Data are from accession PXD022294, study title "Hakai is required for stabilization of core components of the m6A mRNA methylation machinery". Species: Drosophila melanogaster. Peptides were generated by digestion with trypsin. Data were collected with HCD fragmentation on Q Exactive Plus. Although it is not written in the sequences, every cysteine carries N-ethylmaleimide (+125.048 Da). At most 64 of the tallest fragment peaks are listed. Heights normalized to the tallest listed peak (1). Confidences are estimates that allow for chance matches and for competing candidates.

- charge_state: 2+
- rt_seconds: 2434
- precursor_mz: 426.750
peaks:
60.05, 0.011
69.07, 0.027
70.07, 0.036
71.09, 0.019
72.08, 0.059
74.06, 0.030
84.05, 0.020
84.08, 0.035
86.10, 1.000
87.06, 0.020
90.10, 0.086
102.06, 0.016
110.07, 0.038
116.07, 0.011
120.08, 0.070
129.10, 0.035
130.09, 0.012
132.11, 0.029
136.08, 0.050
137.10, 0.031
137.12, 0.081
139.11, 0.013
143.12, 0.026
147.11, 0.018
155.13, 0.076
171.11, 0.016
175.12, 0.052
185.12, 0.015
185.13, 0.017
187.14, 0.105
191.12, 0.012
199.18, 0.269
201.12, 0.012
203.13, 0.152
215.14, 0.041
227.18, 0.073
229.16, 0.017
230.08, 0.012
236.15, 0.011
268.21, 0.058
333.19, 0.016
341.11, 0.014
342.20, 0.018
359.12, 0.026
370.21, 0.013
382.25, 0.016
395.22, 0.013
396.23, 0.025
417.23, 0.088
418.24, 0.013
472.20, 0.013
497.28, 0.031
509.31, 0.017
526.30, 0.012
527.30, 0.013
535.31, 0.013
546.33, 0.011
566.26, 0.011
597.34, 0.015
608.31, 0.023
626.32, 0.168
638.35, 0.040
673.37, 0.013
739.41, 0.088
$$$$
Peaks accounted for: 155.13 = y1+ | 268.21 = y2+ | 382.25 = y3+ | 497.28 = y4+ | 626.32 = y5+ | 739.41 = y6+ | 370.21 = y6++ | 227.18 = b2+ | 137.12 = y1-H2O+ | 608.31 = y5-H2O+ | 199.18 = a2+ | 230.08 = internal-DN | 341.11 = internal-EDN-H2O | 359.12 = internal-EDN | 472.20 = internal-LEDN | 84.05 = E-H2O immonium | 86.10 = L/I immonium | 87.06 = N immonium | 102.06 = E immonium
Peptide: ILEDNLK(+8.01) - 0.99
Formula: C31[13C]6H65N7[15N]2O13
Backbone bonds with an ion: 6 of 6
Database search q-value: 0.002
Protein: Protein Pixie (pix, Q9VSS1)
Protein positions: 167-173
Neutral mass: 851.485 Da